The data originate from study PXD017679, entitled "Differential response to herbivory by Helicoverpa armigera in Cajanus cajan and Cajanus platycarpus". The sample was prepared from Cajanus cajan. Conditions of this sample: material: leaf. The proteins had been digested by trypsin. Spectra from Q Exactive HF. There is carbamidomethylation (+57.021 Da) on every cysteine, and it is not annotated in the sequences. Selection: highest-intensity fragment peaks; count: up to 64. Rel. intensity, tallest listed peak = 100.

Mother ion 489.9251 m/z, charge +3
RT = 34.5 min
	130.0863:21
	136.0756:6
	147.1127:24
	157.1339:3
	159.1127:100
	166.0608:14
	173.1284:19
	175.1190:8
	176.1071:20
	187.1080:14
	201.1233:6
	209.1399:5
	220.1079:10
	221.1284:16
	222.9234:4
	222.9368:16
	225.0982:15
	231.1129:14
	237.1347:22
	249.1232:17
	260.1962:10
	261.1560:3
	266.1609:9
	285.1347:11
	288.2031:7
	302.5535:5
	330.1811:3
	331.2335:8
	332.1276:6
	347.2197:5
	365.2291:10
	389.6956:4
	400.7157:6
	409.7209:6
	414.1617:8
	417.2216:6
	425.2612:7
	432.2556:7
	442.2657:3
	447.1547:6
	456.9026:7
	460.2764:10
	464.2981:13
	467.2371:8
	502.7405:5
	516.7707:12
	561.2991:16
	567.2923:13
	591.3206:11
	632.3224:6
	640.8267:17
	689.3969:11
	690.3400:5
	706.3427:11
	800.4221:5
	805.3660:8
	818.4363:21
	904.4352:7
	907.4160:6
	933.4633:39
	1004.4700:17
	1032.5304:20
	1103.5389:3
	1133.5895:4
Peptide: VHKVPSNDMEALK
Estimated probability: 0.99
Other candidates: none
Formula: C63H106N18O20S; Share of listed intensity explained: 28%; Protein match: Guanosine nucleotide diphosphate dissociation inhibitor (KK1_021077, A0A151UC16); Precursor neutral mass: 1466.753 Da; Stretches of unproven order: S6-N7
Peaks accounted for: y1 at 147.11 | b2 at 237.13 | y1-NH3 at 130.09 | y9 at 1004.47 | b4 at 464.30 | y5 at 591.32 | y6 at 706.34 | y2 at 260.20 | y4 at 460.28 | b3 at 365.23 | y3 at 331.23 | internal-PSND at 414.16 | y12+++ at 456.90 | internal-MEA at 332.13 | internal-DMEA at 447.15 | y8 at 907.42 | a2 at 209.14 | y9++ at 502.74 | b3-H2O at 347.22 | y4-H2O at 442.27 | y10 at 1103.54